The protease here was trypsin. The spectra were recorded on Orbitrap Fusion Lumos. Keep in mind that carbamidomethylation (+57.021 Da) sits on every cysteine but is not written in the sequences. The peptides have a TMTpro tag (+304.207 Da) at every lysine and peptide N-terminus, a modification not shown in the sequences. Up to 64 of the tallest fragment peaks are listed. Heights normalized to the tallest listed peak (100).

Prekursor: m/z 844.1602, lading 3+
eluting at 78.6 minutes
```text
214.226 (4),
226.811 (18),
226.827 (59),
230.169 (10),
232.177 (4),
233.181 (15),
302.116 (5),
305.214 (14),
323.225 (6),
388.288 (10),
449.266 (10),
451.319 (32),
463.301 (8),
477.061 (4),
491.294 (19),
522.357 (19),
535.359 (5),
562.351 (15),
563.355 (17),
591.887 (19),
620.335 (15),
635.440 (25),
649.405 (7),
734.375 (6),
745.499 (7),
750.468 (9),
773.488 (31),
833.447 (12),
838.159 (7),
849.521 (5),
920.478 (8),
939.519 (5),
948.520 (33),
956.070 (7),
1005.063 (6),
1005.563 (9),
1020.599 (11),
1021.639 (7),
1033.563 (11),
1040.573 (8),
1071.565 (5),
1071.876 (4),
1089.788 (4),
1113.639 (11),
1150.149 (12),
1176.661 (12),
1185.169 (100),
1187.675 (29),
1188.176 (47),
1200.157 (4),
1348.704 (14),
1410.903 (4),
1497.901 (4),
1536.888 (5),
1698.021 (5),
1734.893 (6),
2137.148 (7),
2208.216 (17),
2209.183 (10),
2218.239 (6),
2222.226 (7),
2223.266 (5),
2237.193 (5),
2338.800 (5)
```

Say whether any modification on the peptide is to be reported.
Yes, this peptide carries deamidation on Q2.

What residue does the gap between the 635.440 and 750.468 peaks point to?
Between the peaks lies a gap of 115.028, matching aspartate (D), for which the residue mass is 115.027.

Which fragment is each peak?
* 451.319 = y1+ +K
* 522.357 = y2+ +A
* 635.440 = y3+ +I
* 750.468 = y4+ +D
* 591.887 = y5++ +K
* 649.405 = y6++ +D
* 1497.901 = y8+ +SL
* 1698.021 = y10+ +SL
* 849.521 = y10++
* 956.070 = y13++ +GGV
* 1020.599 = y14++ +Q[+0.9840]
* 491.294 = b1+ +W
* 620.335 = b2+ +Q[+0.9840]
* 734.375 = b4+ +GG
* 833.447 = b5+ +V
* 920.478 = b6+ +S
* 1033.563 = b7+ +L
* 1348.704 = b10+ +SLD
* 948.520 = b12++ +KD
* 1005.063 = b13++ +I
* 1040.573 = b14++ +A
* 939.519 = b12-H2O++
* 463.301 = a1+
* 1005.563 = a7+
* 838.159 = precursor-H2O+++
* 305.214 = cleaved tag

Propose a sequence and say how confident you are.
WQ[+0.9840]GGVSLSLDKDIAK - 0.99

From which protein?
Uncharacterized protein (Bd2005, Q6MLK3), residues 214 to 228.

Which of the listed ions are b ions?
b1, b2, b4, b5, b6, b7, b10, b12, b13 and b14.

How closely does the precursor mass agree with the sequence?
-1.4 ppm, based on a calculated m/z of 844.1614.